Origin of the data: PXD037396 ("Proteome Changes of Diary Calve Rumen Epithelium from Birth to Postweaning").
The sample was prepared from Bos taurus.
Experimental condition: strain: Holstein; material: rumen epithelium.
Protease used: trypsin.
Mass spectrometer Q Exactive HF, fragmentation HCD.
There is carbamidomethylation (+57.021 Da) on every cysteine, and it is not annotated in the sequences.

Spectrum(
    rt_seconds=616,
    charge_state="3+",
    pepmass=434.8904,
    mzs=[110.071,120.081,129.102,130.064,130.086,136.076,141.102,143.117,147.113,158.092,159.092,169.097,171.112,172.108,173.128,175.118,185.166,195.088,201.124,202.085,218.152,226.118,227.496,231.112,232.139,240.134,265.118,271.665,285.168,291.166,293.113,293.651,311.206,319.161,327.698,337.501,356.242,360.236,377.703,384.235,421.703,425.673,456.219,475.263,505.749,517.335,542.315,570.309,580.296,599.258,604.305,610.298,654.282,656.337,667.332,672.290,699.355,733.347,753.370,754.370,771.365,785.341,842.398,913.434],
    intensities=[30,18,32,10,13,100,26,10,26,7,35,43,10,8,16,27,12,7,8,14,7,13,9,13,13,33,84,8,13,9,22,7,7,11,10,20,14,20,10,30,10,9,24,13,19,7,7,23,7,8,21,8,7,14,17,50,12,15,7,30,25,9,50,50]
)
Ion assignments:
175.12: y1
232.14: y2
360.24: y3
475.26: y4
604.31: y5
733.35: y6
285.17: b2
384.24: b3
570.31: b4
699.36: b5
158.09: y1-NH3
172.11: y3-NH3^2+
293.65: y5-H2O^2+
356.24: a3
542.32: a4
159.09: immonium W
Assignment: RQVWEEDKGR (0.99)
Chemical formula: C55H87N19O18
Calculated mass: 1301.6476 Da
Precursor mass error: +1.3 ppm
Bonds covered: 8 of 9
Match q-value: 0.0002
Protein's organism: Bos taurus
Precursor neutral mass: 1301.649 Da
Residues whose order the peaks leave open: R1-Q2
Another precursor seems to contribute: YEPAAVSEHGDK, charge 3, m/z 434.87; its peaks: y1 147.11, b2 293.11, y3 319.16, y4 456.22, y6 672.29, y7 771.37, y8 842.40, y9 913.43